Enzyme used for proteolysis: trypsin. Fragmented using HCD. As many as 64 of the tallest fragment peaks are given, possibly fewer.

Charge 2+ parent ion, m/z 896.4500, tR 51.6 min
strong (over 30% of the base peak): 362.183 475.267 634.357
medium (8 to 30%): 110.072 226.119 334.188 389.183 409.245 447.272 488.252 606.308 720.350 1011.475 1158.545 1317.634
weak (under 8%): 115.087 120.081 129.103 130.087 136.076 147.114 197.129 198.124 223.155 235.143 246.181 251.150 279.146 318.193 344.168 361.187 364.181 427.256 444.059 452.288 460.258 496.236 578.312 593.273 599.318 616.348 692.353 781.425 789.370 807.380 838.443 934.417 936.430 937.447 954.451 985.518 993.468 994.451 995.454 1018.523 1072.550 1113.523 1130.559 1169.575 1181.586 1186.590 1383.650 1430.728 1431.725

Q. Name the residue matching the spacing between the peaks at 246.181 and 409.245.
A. The gap comes to 163.064. The residue that fits is tyrosine (Y), residue mass 163.063.

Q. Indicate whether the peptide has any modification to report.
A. Yes. To report: cyclisation to pyroglutamate on the N-terminus.

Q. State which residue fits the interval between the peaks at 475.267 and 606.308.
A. The spacing comes out at 131.041. That corresponds to methionine (M), residue mass 131.040.

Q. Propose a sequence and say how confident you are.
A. [-17.0265]-QIHLMNSFGFPQYVK
Probability: 0.99

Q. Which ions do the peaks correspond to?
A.
110.072 Imm-H
120.081 Imm-F
129.103 y(1)-H2O
130.087 y(1)-NH3
136.076 Imm-Y
147.114 y(1)
197.129 a(2)
198.124 internal-PQ-CO
223.155 internal-IH-CO
226.119 internal-PQ
246.181 y(2)
251.150 internal-IH
334.188 a(3)
344.168 b(3)-H2O
362.183 b(3)
389.183 internal-PQY
409.245 y(3)
447.272 a(4)
475.267 b(4)
488.252 internal-PQYV
496.236 internal-HLMN
578.312 a(5)
606.308 b(5)
634.357 y(5)
692.353 a(6)
720.350 b(6)
781.425 y(6)
789.370 b(7)-H2O
807.380 b(7)
838.443 y(7)
954.451 b(8)
985.518 y(8)
993.468 b(9)-H2O
994.451 b(9)-NH3
995.454 b(9)-NH3 M+1
1011.475 b(9)
1072.550 y(9)
1158.545 b(10)
1169.575 y(10)-NH3
1186.590 y(10)
1317.634 y(11)
1383.650 b(12)
1430.728 y(12)
1431.725 y(12) M+1

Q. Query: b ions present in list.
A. b3, b4, b5, b6, b7, b8, b9, b10 and b12.

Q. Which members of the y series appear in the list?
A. y1, y2, y3, y5, y6, y7, y8, y9, y10, y11 and y12.

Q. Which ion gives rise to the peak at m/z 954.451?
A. At m/z 954.451: b(8), corresponding to the first 8 residues (QIHLMNSF), charge 1+.